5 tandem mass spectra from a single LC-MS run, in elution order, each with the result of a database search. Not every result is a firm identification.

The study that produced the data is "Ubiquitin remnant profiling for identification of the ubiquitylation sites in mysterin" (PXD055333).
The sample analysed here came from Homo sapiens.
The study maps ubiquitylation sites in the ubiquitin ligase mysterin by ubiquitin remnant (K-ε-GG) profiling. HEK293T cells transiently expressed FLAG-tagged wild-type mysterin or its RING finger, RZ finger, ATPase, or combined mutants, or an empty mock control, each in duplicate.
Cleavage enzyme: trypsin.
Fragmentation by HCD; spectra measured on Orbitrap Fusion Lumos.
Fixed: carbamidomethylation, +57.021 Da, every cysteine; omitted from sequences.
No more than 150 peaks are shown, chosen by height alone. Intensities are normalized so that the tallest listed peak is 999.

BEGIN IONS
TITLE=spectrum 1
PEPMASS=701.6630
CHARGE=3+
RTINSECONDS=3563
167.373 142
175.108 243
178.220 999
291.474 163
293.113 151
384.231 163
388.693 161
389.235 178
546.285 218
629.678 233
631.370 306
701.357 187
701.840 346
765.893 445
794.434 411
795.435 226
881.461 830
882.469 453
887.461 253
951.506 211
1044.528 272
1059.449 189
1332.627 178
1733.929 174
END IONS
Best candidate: TTK[GG]TPEDGDYSYEIIEK [90%]
Assigned peaks: 881.461 = y7; 882.469 = y7 isotope; 794.434 = y6; 631.370 = y5; 1044.528 = y8; 175.108 = a2; 795.435 = y6 isotope; 546.285 = b4; 1059.449 = b9; 389.235 = y3; 293.113 = int(YE)

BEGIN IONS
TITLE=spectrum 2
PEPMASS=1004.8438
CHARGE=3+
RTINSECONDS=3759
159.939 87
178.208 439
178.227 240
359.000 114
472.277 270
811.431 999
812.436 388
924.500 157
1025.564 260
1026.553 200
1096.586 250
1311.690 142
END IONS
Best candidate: LK[GG]GQVSQETLSEEASSQATLPNQPVEK [60%]; something else [40%]
Assigned peaks: 811.431 = y7; 812.436 = y7 isotope; 472.277 = y4; 1025.564 = y9; 1311.690 = y12

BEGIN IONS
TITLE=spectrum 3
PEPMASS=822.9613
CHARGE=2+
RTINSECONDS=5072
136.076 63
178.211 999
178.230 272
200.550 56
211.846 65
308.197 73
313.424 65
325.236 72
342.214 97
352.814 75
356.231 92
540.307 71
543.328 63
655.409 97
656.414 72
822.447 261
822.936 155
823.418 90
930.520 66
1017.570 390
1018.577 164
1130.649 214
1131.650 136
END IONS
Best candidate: [Acetyl]-MVK[GG]ISFQPAVAGIK [60%]; something else [40%]
Assigned peaks: 1017.570 = y10; 1130.649 = y11; 1018.577 = y10 isotope; 1131.650 = y11 isotope; 655.409 = y7; 656.414 = y7 isotope

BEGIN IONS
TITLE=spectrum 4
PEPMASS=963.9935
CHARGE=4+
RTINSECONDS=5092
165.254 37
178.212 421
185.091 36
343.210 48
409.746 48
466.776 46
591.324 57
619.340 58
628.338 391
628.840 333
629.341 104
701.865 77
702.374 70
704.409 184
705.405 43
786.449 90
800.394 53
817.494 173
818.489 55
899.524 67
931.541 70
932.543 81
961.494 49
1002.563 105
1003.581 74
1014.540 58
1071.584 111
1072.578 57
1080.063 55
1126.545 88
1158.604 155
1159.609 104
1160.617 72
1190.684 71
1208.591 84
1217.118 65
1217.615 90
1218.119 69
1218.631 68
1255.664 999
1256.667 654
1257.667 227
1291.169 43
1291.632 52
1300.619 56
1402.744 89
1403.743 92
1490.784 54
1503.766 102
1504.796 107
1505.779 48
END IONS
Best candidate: RVYATILNAGTNTDGFK[GG]EQGVTFPSGDIQEQLIR [90%]
Assigned peaks: 1255.664 = y11; 1256.667 = y11 isotope; 628.338 = y11++; 628.840 = y11++ isotope; 1257.667 = y11 2nd isotope; 704.409 = b6; 817.494 = b7; 1158.604 = y10; 1071.584 = y9; 1002.563 = b9; 1159.609 = y10 isotope; 629.341 = y11++ 2nd isotope; 1503.766 = y13; 1403.743 = y12 isotope; 1217.615 = b22-H2O++ isotope; 786.449 = y6; 1402.744 = y12; 932.543 = b8 isotope; 701.865 = y12++; 1160.617 = y10 2nd isotope; 931.541 = b8; 1218.119 = b22-H2O++ 2nd isotope; 899.524 = y7; 1217.118 = b22-H2O++; 619.340 = y11-H2O++; 1014.540 = y8; 1072.578 = y9 isotope; 591.324 = b5; 1080.063 = y18++; 1490.784 = b14; 185.091 = int(PS)

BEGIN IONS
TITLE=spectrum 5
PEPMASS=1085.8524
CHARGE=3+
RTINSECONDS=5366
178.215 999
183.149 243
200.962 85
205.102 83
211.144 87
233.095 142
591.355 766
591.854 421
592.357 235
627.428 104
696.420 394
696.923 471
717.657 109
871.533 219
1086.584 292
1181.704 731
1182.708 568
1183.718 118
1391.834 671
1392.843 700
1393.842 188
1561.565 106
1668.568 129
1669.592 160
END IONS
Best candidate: TMLEDLGM[Oxidation]DDEGDDDPVPLPNVNAAILK[GG]K [35%]; TMLEDLGM[Oxidation]DDEGDDDPVPLPNVNAAILKK[GG] [20%]; something else [45%]
The fragments leave the site open.
Assigned peaks (first sequence): 591.355 = y10++; 1181.704 = y10; 1392.843 = y12 isotope; 1391.834 = y12; 1182.708 = y10 isotope; 696.923 = y12++ isotope; 591.854 = y10++ isotope; 696.420 = y12++; 183.149 = int(PL-CO); 592.357 = y10++ 2nd isotope; 871.533 = y7; 1393.842 = y12 2nd isotope; 233.095 = b2; 1183.718 = y10 2nd isotope; 211.144 = int(PL); 205.102 = a2